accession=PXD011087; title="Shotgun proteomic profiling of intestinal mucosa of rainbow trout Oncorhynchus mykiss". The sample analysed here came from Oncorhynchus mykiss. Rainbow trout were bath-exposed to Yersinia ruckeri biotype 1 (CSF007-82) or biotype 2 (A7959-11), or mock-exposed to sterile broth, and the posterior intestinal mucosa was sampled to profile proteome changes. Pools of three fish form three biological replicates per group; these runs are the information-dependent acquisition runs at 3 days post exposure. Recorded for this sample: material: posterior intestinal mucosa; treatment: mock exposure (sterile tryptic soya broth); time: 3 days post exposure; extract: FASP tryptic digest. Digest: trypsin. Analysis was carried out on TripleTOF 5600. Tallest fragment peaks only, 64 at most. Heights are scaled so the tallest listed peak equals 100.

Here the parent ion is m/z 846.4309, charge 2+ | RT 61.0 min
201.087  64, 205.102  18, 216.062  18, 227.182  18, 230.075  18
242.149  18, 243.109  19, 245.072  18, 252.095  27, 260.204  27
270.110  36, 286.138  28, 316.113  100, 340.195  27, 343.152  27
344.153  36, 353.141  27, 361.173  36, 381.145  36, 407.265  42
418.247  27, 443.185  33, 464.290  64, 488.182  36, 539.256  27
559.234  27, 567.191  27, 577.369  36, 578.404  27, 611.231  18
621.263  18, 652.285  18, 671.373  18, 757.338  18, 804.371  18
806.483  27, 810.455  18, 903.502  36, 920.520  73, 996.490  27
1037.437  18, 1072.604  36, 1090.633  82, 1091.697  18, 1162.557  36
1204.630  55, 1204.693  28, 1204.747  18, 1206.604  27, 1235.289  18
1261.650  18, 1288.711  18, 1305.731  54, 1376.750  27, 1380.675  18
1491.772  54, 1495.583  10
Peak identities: 201.087 [b2], 242.149 [int. QL], 316.113 [b3], 407.265 [y3], 464.290 [y4], 577.369 [y5], 806.483 [y7], 903.502 [y8-NH3], 920.520 [y8], 1072.604 [y10-H2O], 1090.633 [y10], 1288.711 [y12-NH3], 1305.731 [y12], 1376.750 [y13], 1491.772 [y14]
Proposed sequence: AEDATNGINTQLGFLK
Conf.: 99%
Mods: none | Bond coverage: 9 of 15 | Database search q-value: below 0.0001 | Order taken from the database: A1-E2, T5-N6, G7-I8, T10-Q11, F14-K16